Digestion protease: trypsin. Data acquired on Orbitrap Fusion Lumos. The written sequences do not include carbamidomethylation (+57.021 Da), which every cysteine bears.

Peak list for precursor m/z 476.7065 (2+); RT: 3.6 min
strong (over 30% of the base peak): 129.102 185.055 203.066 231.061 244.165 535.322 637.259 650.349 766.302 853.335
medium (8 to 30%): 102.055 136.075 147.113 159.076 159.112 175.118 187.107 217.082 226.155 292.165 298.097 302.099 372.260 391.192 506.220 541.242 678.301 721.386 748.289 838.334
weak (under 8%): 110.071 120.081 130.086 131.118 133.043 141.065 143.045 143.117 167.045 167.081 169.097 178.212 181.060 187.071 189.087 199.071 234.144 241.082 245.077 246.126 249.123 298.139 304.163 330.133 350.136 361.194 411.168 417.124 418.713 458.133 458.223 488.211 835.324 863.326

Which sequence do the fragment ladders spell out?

The precursor, m/z 476.7065 with charge state 2+, has neutral mass 951.398 Da.

y series read C-terminus first; origin at water plus a proton (19.018):
y1 175.118: +156.100 = R
y2 304.163: +129.045 = E
y3 391.192: +87.029 = S
y4 506.220: +115.028 = D
y5 637.259: +131.039 = M
y6 766.302: +129.043 = E
y7 853.335: +87.033 = S
Difference between MH+ and the last y ion: 99.07 = V

With a calculated mass of 951.397 Da, VSEMDSER is the matched peptide.

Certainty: very high
Fragment matches:
m/z 102.06: imm E
m/z 159.11: a2
m/z 169.10: b2-H2O
m/z 175.12: y1
m/z 187.11: b2
m/z 298.14: b3-H2O
m/z 304.16: y2
m/z 391.19: y3
m/z 488.21: y4-H2O
m/z 506.22: y4
m/z 637.26: y5
m/z 748.29: y6-H2O
m/z 766.30: y6
m/z 835.32: y7-H2O
m/z 853.34: y7